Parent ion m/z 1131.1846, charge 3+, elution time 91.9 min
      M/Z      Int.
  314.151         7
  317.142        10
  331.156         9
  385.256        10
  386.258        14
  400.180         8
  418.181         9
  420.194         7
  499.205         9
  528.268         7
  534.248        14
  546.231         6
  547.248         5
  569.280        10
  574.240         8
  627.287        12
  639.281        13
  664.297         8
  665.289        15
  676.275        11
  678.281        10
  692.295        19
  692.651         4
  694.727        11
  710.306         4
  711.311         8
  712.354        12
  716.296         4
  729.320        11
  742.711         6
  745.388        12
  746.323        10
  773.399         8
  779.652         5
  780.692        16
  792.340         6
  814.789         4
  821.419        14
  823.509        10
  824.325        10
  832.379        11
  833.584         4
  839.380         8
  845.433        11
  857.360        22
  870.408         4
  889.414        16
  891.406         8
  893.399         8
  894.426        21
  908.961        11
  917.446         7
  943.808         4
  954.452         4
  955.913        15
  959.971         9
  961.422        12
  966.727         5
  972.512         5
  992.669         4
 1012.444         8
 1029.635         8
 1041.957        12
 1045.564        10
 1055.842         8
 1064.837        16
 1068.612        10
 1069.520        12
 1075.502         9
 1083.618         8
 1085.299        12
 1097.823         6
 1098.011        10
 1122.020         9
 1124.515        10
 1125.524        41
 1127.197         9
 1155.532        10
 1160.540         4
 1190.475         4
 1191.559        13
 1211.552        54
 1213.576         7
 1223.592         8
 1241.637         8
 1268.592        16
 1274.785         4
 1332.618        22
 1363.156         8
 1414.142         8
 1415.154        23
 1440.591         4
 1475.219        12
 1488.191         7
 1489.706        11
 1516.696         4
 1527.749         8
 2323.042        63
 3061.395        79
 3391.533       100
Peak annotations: 534.248 is y5, 792.340 is y7, 891.406 is y8, 1155.532 is y10, 665.289 is y12^2, 729.320 is y13^2, 955.913 is y17^2, 1012.444 is y18^2, 2323.042 is y21, 1211.552 is y22^2, 1332.618 is y24^2, 1414.142 is y25^2, 3061.395 is y27, 331.156 is b3, 857.360 is b7, 1069.520 is b9, 1075.502 is b19^2, 1440.591 is y13-17, 400.180 is b4-18, 547.248 is b5-18, 710.306 is b6-18, 711.311 is b6-17, 1191.559 is b21-18^2, 1125.524 is prec-17^3, 3391.533 is prec, 317.142 is internal TQS
Sequence: TTQSFYELVELGIHGVC(+57.02)QSSYTVEEDSNAK (99%)
PTMs: carbamidomethylation on C17
Formula: C146H223N37O54S
Precursor error: -7.1 ppm
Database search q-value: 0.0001

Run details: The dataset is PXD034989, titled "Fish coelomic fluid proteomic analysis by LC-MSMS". The protease used was trypsin. Instrument = timsTOF Pro.